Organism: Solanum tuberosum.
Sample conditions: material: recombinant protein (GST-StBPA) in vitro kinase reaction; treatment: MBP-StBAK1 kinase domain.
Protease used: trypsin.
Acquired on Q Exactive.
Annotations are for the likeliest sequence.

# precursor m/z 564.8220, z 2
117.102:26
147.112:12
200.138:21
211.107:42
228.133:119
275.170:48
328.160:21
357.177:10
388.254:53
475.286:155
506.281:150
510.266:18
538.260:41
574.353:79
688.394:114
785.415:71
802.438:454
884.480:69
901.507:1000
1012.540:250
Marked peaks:
147.112 → y1
275.170 → y3
388.254 → y4
475.286 → y5
574.353 → y6
688.394 → y7
802.438 → y8
901.507 → y9
228.133 → b2
785.415 → y8-NH3
884.480 → y9-NH3
1012.540 → y10-NH3
506.281 → y10-H2O^2
211.107 → b2-NH3
538.260 → b5-NH3
200.138 → a2
328.160 → int VNN
First choice: VQVNNVSLGAK
How sure: 99%
Not ruled out: -
Modified residues: none
Formula: C48H85N15O16
Calculated mass: 1127.6299 Da
Bond coverage: 8 of 10
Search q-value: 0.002
Peptide ends: one end was not made by the enzyme
Order taken from the database: V1-Q2, G9-A10